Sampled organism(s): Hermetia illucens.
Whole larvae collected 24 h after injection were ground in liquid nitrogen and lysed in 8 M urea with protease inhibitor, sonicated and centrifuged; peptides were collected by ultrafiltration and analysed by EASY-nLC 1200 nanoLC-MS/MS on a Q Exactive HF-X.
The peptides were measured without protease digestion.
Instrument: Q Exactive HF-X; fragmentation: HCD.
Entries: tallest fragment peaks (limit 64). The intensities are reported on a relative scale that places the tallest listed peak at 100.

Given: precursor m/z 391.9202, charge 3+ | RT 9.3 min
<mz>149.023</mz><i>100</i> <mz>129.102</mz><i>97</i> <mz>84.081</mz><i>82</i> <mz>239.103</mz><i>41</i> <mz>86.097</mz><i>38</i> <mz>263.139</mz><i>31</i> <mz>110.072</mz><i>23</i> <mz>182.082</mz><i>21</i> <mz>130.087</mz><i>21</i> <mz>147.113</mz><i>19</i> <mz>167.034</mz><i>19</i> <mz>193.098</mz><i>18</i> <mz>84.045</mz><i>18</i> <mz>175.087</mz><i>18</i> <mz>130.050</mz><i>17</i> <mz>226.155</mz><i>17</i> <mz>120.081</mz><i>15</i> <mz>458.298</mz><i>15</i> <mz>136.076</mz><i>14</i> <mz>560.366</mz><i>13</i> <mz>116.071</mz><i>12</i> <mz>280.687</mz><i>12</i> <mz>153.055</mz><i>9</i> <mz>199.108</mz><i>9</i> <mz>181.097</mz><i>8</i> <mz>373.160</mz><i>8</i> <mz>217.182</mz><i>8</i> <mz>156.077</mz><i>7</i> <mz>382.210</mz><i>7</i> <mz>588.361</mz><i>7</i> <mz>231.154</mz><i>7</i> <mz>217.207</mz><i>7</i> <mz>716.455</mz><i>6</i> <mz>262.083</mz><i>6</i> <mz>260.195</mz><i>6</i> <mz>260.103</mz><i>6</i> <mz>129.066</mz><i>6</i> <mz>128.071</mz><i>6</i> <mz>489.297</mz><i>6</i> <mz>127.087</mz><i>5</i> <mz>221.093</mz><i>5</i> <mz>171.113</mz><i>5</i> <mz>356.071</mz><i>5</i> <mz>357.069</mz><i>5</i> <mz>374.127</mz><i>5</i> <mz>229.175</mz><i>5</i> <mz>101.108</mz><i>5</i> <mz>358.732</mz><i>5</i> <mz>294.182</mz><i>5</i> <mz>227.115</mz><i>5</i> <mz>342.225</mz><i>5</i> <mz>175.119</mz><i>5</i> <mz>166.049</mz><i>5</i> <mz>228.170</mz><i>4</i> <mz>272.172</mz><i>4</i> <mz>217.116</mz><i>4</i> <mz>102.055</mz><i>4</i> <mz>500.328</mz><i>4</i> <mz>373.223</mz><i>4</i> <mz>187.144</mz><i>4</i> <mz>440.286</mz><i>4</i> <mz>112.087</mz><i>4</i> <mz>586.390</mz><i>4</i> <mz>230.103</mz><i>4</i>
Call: RGKFVKPTLK (firm, 99%)
Mods: none
Mass error: -0.5 ppm
Intensity explained: 39%
Cleavages seen: 6 of 9
Protein match: Troponin I (HERILL_LOCUS13438, A0A7R8V3H8)
Location: 141-150
Protein's organism: Hermetia illucens
Measured neutral mass: 1172.739 Da
Order not shown by the fragments: R1-K3, P7-T8
Peak assignments:
m/z 84.081: imm. K-NH3
m/z 86.097: imm. L/I
m/z 101.108: imm. K
m/z 112.087: imm. R-NH3
m/z 120.081: imm. F
m/z 129.102: y1-H2O
m/z 130.087: y1-NH3
m/z 147.113: y1
m/z 260.195: y2
m/z 342.225: b3
m/z 358.732: b6 2+
m/z 440.286: y4-H2O
m/z 458.298: y4
m/z 489.297: b4
m/z 560.366: a5
m/z 586.390: y5
m/z 588.361: b5
m/z 716.455: b6